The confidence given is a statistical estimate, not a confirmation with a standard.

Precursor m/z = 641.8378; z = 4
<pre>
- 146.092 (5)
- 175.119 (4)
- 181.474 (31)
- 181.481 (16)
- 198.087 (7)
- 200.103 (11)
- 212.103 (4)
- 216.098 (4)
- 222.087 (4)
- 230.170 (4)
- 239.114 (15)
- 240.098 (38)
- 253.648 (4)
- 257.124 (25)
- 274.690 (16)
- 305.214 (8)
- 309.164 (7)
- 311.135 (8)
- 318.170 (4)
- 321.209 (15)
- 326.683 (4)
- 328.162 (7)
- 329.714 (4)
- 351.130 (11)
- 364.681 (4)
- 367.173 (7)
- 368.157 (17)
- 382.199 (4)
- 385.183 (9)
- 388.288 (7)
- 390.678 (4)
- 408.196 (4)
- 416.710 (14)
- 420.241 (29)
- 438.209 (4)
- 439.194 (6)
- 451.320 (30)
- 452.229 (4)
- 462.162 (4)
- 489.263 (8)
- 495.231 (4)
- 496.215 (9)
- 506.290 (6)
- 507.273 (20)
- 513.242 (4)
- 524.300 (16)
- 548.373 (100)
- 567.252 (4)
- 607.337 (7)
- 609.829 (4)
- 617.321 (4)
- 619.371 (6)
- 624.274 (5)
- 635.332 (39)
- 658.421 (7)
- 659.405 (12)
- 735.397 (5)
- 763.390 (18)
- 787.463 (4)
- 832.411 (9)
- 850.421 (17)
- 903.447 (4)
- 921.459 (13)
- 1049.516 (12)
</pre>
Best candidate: [TMTpro]-DSQQSAQQQQQQAQQPK[TMTpro]
Conf.: almost certain
Mods: a TMTpro tag on the N-terminus and a TMTpro tag on K17
Error: -0.6 ppm
Matched intensity: 58%
Backbone bonds with an ion: 9 of 16
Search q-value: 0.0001
Species: Mus musculus
Neutral mass: 2563.322 Da
Peak assignments: internal SQ-H2O = 198.087, internal AQ = 200.103, internal SQ = 216.098, internal QQ = 257.124, y(2)++ = 274.690, whole tag = 305.214, internal AQQ = 328.162, internal QQQ = 385.183, b(1) = 420.241, y(1) = 451.320, b(2)-H2O = 489.263, b(2) = 507.273, internal QQQQ = 513.242, y(2) = 548.373, a(3) = 607.337, b(3)-H2O = 617.321, b(3) = 635.332, y(3)-H2O = 658.421, y(3)-NH3 = 659.405, a(4) = 735.397, b(4) = 763.390, y(4)-NH3 = 787.463, b(5)-H2O = 832.411, b(5) = 850.421, b(6)-H2O = 903.447, b(6) = 921.459, b(7) = 1049.516

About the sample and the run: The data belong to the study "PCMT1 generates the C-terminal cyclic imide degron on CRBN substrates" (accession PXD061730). The study's record names Homo sapiens and Mus musculus. Recorded for this sample: run type: fraction series; material: hippocampus; tmt channels: wild type and Crbn knockout mice (4 each); fraction: 14. The digestion used trypsin. The instrument in this experiment was Orbitrap Eclipse; ions were fragmented by HCD.